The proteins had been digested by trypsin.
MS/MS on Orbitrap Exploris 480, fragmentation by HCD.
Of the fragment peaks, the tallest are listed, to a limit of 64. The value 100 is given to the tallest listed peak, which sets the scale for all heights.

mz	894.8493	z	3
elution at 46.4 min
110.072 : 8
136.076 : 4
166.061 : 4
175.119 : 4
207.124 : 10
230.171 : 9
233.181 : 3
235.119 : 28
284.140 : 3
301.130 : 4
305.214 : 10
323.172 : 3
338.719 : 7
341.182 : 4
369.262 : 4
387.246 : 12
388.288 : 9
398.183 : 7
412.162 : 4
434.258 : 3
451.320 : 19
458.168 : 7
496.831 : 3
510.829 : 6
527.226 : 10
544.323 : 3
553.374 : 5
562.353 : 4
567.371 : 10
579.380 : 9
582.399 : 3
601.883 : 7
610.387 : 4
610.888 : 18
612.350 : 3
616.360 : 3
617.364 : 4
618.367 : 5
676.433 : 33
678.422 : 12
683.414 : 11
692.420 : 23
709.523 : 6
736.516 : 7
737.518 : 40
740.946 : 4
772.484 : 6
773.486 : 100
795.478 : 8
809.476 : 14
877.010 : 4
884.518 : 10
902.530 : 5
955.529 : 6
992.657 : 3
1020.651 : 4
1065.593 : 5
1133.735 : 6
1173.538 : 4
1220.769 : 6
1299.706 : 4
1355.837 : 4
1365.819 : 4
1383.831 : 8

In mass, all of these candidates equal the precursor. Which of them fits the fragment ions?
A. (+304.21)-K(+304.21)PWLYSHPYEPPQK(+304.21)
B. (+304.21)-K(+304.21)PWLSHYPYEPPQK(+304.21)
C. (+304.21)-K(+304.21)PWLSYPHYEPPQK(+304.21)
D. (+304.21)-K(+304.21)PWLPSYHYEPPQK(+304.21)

C fits best. b and y ions that find a matching peak: 19 for A, 18 for B, 22 for C and 17 for D.

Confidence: 99%
Fragment annotation:
- Imm-H, 110.072
- Imm-Y, 136.076
- PH-CO internal, 207.124
- PH internal, 235.119
- PW internal, 284.140
- HY internal, 301.130
- intact tag, 305.214
- PPQ internal, 323.172
- y3++, 338.719
- b1++, 369.262
- y4++, 387.246
- YPH internal, 398.183
- y1+, 451.320
- b3++, 510.829
- PHYE internal, 527.226
- y2-NH3+, 562.353
- b4++, 567.371
- y2+, 579.380
- b5-H2O++, 601.883
- b5++, 610.888
- y3+, 676.433
- b6-H2O++, 683.414
- b6++, 692.420
- a1+, 709.523
- b1+, 737.518
- b7++, 740.946
- y4+, 773.486
- b8++, 809.476
- y5-H2O+, 884.518
- y5+, 902.530
- b10++, 955.529
- a3+, 992.657
- b3+, 1020.651
- y6+, 1065.593
- b4+, 1133.735
- b5+, 1220.769
- y8+, 1299.706
- a6+, 1355.837
- b6-H2O+, 1365.819
- b6+, 1383.831